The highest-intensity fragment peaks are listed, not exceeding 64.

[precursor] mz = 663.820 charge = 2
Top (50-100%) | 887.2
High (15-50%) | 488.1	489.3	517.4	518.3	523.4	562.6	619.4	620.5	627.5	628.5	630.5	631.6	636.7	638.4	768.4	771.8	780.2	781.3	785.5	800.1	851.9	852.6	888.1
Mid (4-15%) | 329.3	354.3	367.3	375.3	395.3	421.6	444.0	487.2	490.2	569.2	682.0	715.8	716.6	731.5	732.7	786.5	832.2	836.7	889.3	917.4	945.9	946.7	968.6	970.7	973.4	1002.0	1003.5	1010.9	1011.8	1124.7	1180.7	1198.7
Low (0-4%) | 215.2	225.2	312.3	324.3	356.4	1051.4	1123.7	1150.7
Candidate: [Gln->pyro-Glu]-QLESTFDRYGK
Confidence: 0.99
Formula: C59H87N15O20 | Theoretical neutral mass: 1325.6252 Da | Share of listed intensity explained: 19% | Backbone bonds with an ion: 9 of 10 | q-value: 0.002 | Observed mass: 1325.625 Da | Residues whose order the peaks leave open: Q1-L2
Annotated peaks: 367.3 = y3, 523.4 = y4, 638.4 = y5, 785.5 = y6, 444.0 = y7 2+, 973.4 = y8, 225.2 = b2, 354.3 = b3, 1123.7 = b9, 562.6 = b9 2+, 1180.7 = b10, 768.4 = y6-NH3, 1198.7 = y10-NH3, 786.5 = y6 iso1

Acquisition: Material from Arabidopsis thaliana was analysed. The sample was digested using trypsin. Source instrument: LTQ Orbitrap Velos. MS2 resolution: low (0.5 m/z tolerance).